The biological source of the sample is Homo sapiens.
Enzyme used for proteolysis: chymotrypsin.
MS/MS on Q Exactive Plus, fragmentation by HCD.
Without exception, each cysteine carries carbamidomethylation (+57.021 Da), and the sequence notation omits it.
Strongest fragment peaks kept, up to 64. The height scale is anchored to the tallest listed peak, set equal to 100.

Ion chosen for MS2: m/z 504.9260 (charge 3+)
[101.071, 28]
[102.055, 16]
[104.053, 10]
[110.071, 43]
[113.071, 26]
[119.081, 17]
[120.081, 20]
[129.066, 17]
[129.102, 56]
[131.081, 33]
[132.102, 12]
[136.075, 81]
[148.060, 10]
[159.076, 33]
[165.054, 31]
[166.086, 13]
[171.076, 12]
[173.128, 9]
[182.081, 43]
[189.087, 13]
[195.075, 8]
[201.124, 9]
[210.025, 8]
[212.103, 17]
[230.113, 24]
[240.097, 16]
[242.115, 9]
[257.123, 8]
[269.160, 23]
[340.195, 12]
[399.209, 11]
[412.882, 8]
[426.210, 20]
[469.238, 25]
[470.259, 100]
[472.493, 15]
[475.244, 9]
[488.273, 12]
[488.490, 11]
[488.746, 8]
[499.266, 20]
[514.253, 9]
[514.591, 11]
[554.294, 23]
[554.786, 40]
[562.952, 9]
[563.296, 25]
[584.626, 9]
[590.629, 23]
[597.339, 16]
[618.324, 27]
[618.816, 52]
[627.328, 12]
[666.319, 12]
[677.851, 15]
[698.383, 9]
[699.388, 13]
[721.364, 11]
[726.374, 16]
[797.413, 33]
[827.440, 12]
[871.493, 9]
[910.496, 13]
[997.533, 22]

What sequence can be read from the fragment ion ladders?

Since the precursor at m/z 504.9260 has charge 3+, its neutral mass is 1511.756 Da.

y-ion series, C-terminus onward, starting at 19.018 (water plus a proton):
y1 132.102: +113.084 = L/I
y2 269.160: +137.058 = H
y3 340.195: +71.035 = A
y4 469.238: +129.043 = E
y5 597.339: +128.101 = K
y6 726.374: +129.035 = E
y7 797.413: +71.039 = A
y8 910.496: +113.083 = L/I
y9 997.533: +87.037 = S
From: last y ion; to: whole peptide (MH+); difference: 515.23 = an open gap

What the steps support is [515.23 Da]SLAEKEAHL; they leave the rest open. Leu and Ile weigh the same, so both are written L.

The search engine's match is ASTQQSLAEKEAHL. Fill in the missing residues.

Gap 515.23 -> ASTQQ (515.234)
Whole peptide: calculated 1511.758 Da, measured 1511.756.

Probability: 99%
Peak assignments:
m/z 101.071: Q immonium
m/z 102.055: E immonium
m/z 110.071: H immonium
m/z 131.081: a2
m/z 132.102: y1
m/z 159.076: b2
m/z 171.076: internal ST-H2O
m/z 173.128: internal SL-CO
m/z 189.087: internal ST
m/z 201.124: internal SL
m/z 212.103: internal TQ-H2O
m/z 230.113: internal TQ
m/z 242.115: b3-H2O
m/z 257.123: internal QQ
m/z 269.160: y2
m/z 340.195: y3
m/z 399.209: y7++
m/z 469.238: y4
m/z 499.266: y9++
m/z 514.253: b10-NH3++
m/z 554.294: y10-H2O++
m/z 554.786: y10-NH3++
m/z 563.296: y10++
m/z 597.339: y5
m/z 618.324: y11-H2O++
m/z 618.816: y11-NH3++
m/z 627.328: y11++
m/z 677.851: y12++
m/z 721.364: y13++
m/z 726.374: y6
m/z 797.413: y7
m/z 910.496: y8
m/z 997.533: y9